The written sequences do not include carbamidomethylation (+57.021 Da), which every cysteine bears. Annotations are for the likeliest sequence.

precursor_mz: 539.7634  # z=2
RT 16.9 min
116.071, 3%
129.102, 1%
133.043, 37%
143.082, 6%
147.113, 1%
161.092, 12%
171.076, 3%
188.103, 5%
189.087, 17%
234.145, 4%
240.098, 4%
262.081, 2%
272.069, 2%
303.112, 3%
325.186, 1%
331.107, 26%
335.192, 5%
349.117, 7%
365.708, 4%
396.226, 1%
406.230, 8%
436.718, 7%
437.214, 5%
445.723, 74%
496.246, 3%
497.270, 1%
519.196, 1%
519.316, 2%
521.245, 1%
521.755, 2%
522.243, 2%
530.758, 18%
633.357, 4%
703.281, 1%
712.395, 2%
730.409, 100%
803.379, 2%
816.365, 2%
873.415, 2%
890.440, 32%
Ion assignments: y1+ (147.113); y2+ (234.145); y3+ (335.192); y4+ (406.230); y5+ (519.316); y6+ (633.357); y7+ (730.409); y7++ (365.708); y8+ (890.440); y8++ (445.723); y9++ (496.246); b2+ (189.087); b3+ (349.117); y1-H2O+ (129.102); y7-H2O+ (712.395); y8-NH3+ (873.415); y8-H2O++ (436.718); y8-NH3++ (437.214); b2-H2O+ (171.076); b3-H2O+ (331.107); a2+ (161.092); precursor-H2O++ (530.758); int PNI (325.186); int PNIA (396.226); int PNIAT (497.270); imm(C(cam)) (133.043)
Proposed sequence: STCPNIATSK, 0.99
Mods: only the fixed ones
Elemental formula: C43H75N13O17S
Calculated monoisotopic mass: 1077.5125 Da
Precursor error: -0.2 ppm
Matched intensity: 91%
Precursor neutral mass: 1077.512 Da
Order taken from the database: none

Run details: Acquired with HCD fragmentation. These are synthetic peptides, not a digest.